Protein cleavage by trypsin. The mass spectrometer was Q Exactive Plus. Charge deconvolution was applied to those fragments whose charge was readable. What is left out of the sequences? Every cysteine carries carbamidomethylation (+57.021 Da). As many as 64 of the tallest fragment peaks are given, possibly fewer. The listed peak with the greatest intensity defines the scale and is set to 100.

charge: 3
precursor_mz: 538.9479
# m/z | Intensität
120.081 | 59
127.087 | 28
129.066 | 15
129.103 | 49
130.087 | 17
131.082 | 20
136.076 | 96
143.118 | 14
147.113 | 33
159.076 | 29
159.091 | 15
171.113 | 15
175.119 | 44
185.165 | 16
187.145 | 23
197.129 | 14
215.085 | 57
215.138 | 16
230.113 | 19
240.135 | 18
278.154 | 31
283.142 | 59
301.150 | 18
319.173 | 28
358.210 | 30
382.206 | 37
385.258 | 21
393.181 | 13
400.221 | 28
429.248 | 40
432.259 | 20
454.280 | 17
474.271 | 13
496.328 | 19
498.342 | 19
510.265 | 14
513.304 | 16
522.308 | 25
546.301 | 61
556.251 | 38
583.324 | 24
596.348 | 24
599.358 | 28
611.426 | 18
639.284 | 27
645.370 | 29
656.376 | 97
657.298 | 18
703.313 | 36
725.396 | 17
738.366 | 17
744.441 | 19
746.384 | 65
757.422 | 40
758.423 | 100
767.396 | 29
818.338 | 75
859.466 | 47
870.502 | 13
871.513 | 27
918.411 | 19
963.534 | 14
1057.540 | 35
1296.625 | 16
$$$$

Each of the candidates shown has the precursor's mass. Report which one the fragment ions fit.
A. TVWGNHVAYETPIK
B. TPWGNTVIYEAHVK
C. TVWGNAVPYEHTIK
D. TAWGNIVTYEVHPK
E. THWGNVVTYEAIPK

B, that is, TPWGNTVIYEAHVK. Matched b and y ions stand at 1 for A, 7 for B, 1 for C, 1 for D and 1 for E.

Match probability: 99%
Fragment annotation: 129.103 y1-H2O | 130.087 y1-NH3 | 136.076 immonium Y | 147.113 y1 | 159.091 immonium W | 171.113 a2 | 454.280 y4 | 556.251 b5 | 583.324 y5 | 639.284 b6-H2O | 657.298 b6 | 738.366 b7-H2O | 746.384 y6 | 859.466 y7